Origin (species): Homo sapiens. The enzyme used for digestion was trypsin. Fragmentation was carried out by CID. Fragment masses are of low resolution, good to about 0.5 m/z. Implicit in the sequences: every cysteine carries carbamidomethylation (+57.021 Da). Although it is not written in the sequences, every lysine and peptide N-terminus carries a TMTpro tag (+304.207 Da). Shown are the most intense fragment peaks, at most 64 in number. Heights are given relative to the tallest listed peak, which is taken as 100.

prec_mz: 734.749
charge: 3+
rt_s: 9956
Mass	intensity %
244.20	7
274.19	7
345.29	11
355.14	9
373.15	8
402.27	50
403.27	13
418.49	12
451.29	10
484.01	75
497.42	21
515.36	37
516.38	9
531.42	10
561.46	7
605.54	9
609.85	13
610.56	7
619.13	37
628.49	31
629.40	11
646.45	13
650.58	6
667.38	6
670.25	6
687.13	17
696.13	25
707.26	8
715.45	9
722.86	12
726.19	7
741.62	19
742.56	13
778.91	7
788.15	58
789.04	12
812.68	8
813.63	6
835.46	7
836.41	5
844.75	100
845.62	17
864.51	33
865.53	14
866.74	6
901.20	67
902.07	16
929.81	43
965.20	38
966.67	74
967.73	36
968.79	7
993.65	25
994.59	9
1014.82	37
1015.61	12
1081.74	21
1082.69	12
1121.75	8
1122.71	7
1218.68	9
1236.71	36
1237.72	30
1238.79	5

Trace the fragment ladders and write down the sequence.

In neutral form, the 3+ precursor at m/z 734.749 has a mass of 2201.225 Da.

y-ion series, C-terminus onward, starting at 19.018 (water plus a proton):
y2 274.19: +255.17 = a gap, perhaps R + V
y3 345.29: +71.10 = A
y4 402.27: +56.98 = G
y5 515.36: +113.09 = L/I
y6 628.49: +113.13 = L/I
y7 741.62: +113.13 = L/I
y8 812.68: +71.06 = A
y10 966.67: +153.99 = a gap, perhaps G + P
y11 1081.74: +115.07 = D
Last y -> MH+ (whole peptide): 1120.49 = an unresolved gap

From the N-terminus, the b series, with one proton (1.007) as its origin:
b1 418.49: +417.48 = L/I with the terminal +304.21
b2 531.42: +112.93 = L/I
b3 646.45: +115.03 = D
b5 864.51: +218.06 = a gap, perhaps A + F, or A + M(+15.99), or M + S
b6 993.65: +129.14 = E
b7 1121.75: +128.10 = Q
b8 1236.71: +114.96 = D

Putting the steps together: LLD[218.06]EQD[153.99]ALLLGA[255.17]. This is not a full sequence. Each L may be isoleucine.

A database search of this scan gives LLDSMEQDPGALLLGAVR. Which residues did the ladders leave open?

218.06: SM, 218.073 by calculation
153.99: PG, 154.074 by calculation
255.17: VR, 255.170 by calculation
The peptide's calculated mass is 2201.205 Da.

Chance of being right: 99%
Fragment matches:
  274.19 y2
  345.29 y3
  402.27 y4
  403.27 y4 iso1
  418.49 b1
  484.01 y10^2
  497.42 y5-18 or b6^2
  515.36 y5
  516.38 y5 iso1
  531.42 b2
  561.46 b7^2
  605.54 y12^2
  610.56 y6-18
  628.49 y6
  629.40 y6 iso1
  646.45 b3
  667.38 b9^2
  670.25 y13^2
  687.13 b10-18^2
  696.13 b10^2
  715.45 b4-18
  741.62 y7
  788.15 b12^2
  812.68 y8
  835.46 b13-18^2
  844.75 b13^2
  864.51 b5
  865.53 b5 iso1
  901.20 b14^2
  929.81 b15^2
  965.20 b16^2
  966.67 y10
  967.73 y10 iso1
  993.65 b6
  994.59 b6 iso1
  1014.82 b17^2
  1081.74 y11
  1082.69 y11 iso1
  1121.75 b7
  1122.71 b7 iso1
  1218.68 b8-18
  1236.71 b8
  1237.72 b8 iso1